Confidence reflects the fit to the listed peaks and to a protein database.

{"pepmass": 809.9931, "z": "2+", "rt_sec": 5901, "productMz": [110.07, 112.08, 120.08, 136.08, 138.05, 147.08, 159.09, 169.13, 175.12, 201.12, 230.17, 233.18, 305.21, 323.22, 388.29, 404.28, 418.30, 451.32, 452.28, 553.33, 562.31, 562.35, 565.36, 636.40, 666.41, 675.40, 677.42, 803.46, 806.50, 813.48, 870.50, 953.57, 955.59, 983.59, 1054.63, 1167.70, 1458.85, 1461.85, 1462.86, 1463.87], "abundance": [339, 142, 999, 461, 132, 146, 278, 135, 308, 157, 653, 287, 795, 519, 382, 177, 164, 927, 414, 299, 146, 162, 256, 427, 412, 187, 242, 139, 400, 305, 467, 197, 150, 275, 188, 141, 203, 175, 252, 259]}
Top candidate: [+304.2071]-FTLFGIANK[+304.2071]
P(correct): 99%
Modified residues: a TMTpro tag on the N-terminus and a TMTpro tag on K9; Formula: C65[13C]14H125N13[15N]4O18; Theoretical neutral mass: 1617.9740 Da; Precursor error: -1.4 ppm; Cleavages seen: 8 of 8; Organism: Homo sapiens; Residues whose order the peaks leave open: none
Peaks accounted for:
m/z 451.32: y1
m/z 565.36: y2
m/z 636.40: y3
m/z 806.50: y5
m/z 953.57: y6
m/z 1167.70: y8
m/z 452.28: b1
m/z 553.33: b2
m/z 666.41: b3
m/z 813.48: b4
m/z 870.50: b5
m/z 983.59: b6
m/z 1054.63: b7
m/z 955.59: a6
m/z 120.08: immonium F
m/z 305.21: cleaved tag

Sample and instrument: Source species: Homo sapiens. Proteolytic enzyme: trypsin. MS/MS on Orbitrap Exploris 480, fragmentation by HCD.